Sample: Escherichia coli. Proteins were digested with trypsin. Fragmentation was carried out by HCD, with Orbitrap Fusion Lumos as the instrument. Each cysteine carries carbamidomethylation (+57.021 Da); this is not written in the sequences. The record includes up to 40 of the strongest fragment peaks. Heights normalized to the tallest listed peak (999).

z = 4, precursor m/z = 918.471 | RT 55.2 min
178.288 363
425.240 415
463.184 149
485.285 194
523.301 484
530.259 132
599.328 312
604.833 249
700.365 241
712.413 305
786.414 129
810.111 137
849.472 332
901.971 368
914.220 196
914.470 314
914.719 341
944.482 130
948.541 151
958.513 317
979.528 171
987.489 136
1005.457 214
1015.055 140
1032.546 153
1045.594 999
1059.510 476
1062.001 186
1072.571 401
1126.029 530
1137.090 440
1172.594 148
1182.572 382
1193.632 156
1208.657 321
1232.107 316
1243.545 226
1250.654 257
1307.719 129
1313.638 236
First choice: GFEEICHALADIATTHQDIQIVYPVHLNPNVR
Confidence in the match: good
Elemental formula: C163H252N46O49S
Calculated mass: 3669.8362 Da
Matched intensity: 64%
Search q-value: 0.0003
Protein match: UDP-N-acetylglucosamine 2-epimerase (wecB, Q8XAR8)
Protein's organism: Escherichia coli
Residues whose order the peaks leave open: G1-E4, C6-D11, I12-D18, P29-R32
Fragment annotation: 1045.594 [y9], 1126.029 [b20++], 523.301 [y9++], 425.240 [y7++], 1182.572 [b21++], 914.719 [p-NH3++++ 13C2], 849.472 [y7], 1208.657 [y10], 1232.107 [b22++], 914.470 [p-NH3++++ 13C], 599.328 [y5], 712.413 [y6], 604.833 [y10++], 1313.638 [b23++], 1243.545 [b11], 1005.457 [b18++], 914.220 [p-NH3++++], 485.285 [y4], 1062.001 [b19++], 1032.546 [y27+++], 948.541 [y8], 463.184 [b4], 810.111 [y21+++], 1307.719 [y11]
Likely interfering peptide: RTEITANSADINLEDLITQEDVVVTLSHQGYVK (4+), giving 786.414 [b7], 944.482 [b9], 1059.510 [b10], 1172.594 [b11]